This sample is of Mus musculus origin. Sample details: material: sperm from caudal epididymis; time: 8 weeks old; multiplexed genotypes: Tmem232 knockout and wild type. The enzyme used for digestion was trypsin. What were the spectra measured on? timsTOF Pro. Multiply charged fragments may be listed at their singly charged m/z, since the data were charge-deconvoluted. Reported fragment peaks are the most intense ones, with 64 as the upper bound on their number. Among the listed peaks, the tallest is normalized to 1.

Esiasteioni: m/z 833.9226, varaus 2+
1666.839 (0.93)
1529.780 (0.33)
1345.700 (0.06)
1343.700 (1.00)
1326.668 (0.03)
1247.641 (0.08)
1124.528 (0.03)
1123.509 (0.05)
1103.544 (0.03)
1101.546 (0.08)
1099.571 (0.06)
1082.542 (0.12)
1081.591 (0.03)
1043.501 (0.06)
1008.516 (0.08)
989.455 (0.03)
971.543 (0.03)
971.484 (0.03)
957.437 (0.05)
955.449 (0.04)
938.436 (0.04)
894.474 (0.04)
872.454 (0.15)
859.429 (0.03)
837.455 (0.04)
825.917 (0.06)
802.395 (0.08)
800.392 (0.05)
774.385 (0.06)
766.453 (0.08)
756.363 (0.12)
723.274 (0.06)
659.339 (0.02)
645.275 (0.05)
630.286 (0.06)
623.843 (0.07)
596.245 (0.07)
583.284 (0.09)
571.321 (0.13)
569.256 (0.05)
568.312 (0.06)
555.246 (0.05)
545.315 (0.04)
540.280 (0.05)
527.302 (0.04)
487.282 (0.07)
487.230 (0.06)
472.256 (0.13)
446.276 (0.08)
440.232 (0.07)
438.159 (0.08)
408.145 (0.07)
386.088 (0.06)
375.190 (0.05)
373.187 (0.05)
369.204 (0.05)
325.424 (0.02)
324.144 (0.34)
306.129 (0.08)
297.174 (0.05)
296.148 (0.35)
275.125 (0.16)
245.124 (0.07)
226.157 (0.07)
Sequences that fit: {"HWPFQVVNDGDKPK": "99%"}
Molecular formula: C77H111N21O21; Monoisotopic mass: 1665.8263 Da; Share of listed intensity explained: 60%; Observed mass: 1665.831 Da; Stretches of unproven order: P3-F4, Q5-V6, D9-G10, D11-K14
Annotation: y4+ = 487.28, y6+ = 659.34, y8+ = 872.45, y10+ = 1099.57, y12+ = 1343.70, y13+ = 1529.78, b2+ = 324.14, b7+ = 894.47, b8+ = 1008.52, y2-H2O+ = 226.16, y7-NH3+ = 756.36, y10-NH3+ = 1082.54, y12-NH3+ = 1326.67, b2-H2O+ = 306.13, a2+ = 296.15, prec+ = 1666.84, int PFQ = 373.19, int PFQV = 472.26